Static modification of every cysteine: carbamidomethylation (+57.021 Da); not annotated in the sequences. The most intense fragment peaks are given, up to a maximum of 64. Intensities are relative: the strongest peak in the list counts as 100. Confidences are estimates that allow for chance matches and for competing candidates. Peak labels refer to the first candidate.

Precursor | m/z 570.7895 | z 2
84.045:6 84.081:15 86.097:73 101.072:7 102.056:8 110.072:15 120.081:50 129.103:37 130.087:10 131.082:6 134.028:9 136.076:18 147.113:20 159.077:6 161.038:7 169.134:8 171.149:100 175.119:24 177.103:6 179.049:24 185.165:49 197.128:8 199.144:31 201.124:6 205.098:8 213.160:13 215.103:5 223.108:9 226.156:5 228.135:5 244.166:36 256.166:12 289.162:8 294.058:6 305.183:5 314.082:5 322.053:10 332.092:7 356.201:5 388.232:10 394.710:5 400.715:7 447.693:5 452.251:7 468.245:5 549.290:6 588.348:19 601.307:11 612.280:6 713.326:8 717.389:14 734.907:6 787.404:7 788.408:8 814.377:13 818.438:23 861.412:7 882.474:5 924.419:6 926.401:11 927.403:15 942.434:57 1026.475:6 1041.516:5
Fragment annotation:
| m/z | ion |
|---|---|
| 171.149 | a2 |
| 942.434 | y9 |
| 120.081 | F immonium |
| 129.103 | y1-H2O |
| 199.144 | b2 |
| 147.113 | y1 |
| 84.081 | K-NH3 immonium |
| 814.377 | y7 |
| 256.166 | b3 |
| 130.087 | y1-NH3 |
| 713.326 | y6 |
| 452.251 | y4 |
| 612.280 | y5 |
| 924.419 | y9-H2O |
| 305.183 | y3 |
| 228.135 | int VGA |
Call: VVGATTCFGTK (prob. 0.99)
Modified residues: only the fixed ones
Elemental formula: C49H81N13O16S
Monoisotopic mass: 1139.5645 Da
Precursor error: -0.0 ppm
Backbone bonds with an ion: 8 of 10
Protein: Uncharacterized protein (Esi_0231_0015, D7FSC2)
Organism: Ectocarpus siliculosus
Neutral mass: 1139.564 Da

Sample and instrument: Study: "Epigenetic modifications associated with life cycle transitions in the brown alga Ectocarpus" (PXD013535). The sample was taken from Ectocarpus siliculosus. Sample conditions: strain: Ec32; material: histones from isolated nuclei; extract: acid-extracted histones, SDS-PAGE gel band, protease digest. The digesting enzyme was trypsin. How were the spectra acquired? On Q Exactive HF-X, using HCD.